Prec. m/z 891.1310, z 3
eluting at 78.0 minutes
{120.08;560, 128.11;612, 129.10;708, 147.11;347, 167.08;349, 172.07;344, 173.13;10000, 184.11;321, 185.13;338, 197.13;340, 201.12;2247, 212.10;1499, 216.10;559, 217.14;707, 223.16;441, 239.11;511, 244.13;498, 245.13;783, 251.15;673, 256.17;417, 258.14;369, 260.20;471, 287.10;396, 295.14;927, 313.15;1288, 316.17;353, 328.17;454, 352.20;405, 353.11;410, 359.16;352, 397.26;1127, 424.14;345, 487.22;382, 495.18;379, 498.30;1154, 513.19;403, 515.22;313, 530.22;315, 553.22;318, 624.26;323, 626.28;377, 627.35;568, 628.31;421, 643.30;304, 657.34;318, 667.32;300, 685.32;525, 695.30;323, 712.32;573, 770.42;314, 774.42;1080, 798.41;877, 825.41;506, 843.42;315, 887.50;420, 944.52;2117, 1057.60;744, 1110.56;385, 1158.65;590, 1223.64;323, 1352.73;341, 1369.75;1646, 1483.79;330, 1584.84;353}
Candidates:
* TVGNDTAALMLTNPNTLGLFETHIK (confidence 0.99)
PTMs: none; Molecular formula: C117H191N31O38S; Precursor mass error: +0.9 ppm; Intensity explained: 81%; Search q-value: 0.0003; Source protein: Probable glycine dehydrogenase (decarboxylating) subunit 2 (gcvPB, P62031); Location: 197-221; Stretches of unproven order: T1-V2, N4-D5, T6-L9, M10-L11, P14-N15
Peak assignments: F immonium at 120.08 | y1-H2O at 129.10 | y1 at 147.11 | int. GN at 172.07 | a2 at 173.13 | int. NP-CO at 184.11 | int. AL at 185.13 | b2 at 201.12 | int. NP at 212.10 | int. TN at 216.10 | int. LM-CO at 217.14 | int. HI-CO at 223.16 | int. TH at 239.11 | int. TAA at 244.13 | int. LM at 245.13 | int. HI at 251.15 | int. AAL at 256.17 | b3 at 258.14 | y2 at 260.20 | int. GND at 287.10 | int. TNP-H2O at 295.14 | int. TNP at 313.15 | int. ALM at 316.17 | int. THI at 352.20 | int. DTAA at 359.16 | y3 at 397.26 | b5 at 487.22 | y4 at 498.30 | int. FETH at 515.22 | y5 at 627.35 | b8-H2O at 712.32 | y6 at 774.42 | b9-H2O at 825.41 | b9 at 843.42 | y7 at 887.50 | y8 at 944.52 | y9 at 1057.60 | y10 at 1158.65 | y12-NH3 at 1352.73 | y12 at 1369.75 | y13 at 1483.79 | y14 at 1584.84

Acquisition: The analysed material came from Treponema denticola ATCC 35405. Recorded for this sample: strain: ATCC 35405. Digestion of the proteins employed trypsin. Which instrument and fragmentation? Q Exactive and HCD.